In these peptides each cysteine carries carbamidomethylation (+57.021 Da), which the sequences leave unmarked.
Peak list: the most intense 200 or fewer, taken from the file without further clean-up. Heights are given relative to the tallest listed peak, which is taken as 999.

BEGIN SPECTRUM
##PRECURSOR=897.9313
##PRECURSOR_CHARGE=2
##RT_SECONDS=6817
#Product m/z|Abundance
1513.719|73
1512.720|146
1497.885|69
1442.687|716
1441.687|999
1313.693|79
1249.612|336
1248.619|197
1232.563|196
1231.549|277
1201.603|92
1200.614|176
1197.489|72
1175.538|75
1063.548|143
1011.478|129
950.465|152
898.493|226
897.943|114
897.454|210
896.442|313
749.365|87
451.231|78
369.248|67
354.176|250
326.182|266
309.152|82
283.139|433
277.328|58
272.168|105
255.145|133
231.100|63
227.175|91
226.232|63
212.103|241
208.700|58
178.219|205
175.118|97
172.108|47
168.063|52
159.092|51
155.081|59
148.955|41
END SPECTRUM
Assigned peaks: y1 +R at 175.118, y2 +P at 272.168, y5 +WYQ at 749.365, y9 at 1231.549, y11 +PL at 1441.687, y12 +A at 1512.720, b2 +PG at 155.081, b3 +G at 212.103, b4 +A at 283.139, b5 +A at 354.176, b6 +P at 451.231, y2-NH3 at 255.145, a5 at 326.182, imm. W at 159.092, y11 isotope at 1442.687, y12 isotope at 1513.719
Proposed sequence: PGGAAPLGYDFWYQPR
ID confidence: confident, 99%
Elemental formula: C86H115N21O22; Calculated monoisotopic mass: 1793.8526 Da; Precursor mass error: -2.5 ppm; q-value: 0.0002; Protein match: Methanethiol oxidase (SELENBP1, Q13228); Protein positions: 180-195; Taxon: Homo sapiens

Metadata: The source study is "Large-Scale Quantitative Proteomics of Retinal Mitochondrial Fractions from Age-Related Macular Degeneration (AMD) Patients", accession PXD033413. Sample species: Homo sapiens. Label-free quantitative proteomics of organelle (mitochondria)-enriched fractions of retinal pigment epithelium from human donor eyes, comparing donors without AMD (Minnesota Grading System stage 1) with donors with early AMD (stage 2). The aim is to find dysregulation of the RPE mitochondrial proteome during the transition from healthy aging to early AMD. Sample details: material: retinal pigment epithelium, organelle-enriched fraction; clinical group: early AMD (Minnesota Grading System stage 2). Protease: trypsin. The mass spectrometer was Orbitrap Fusion Lumos.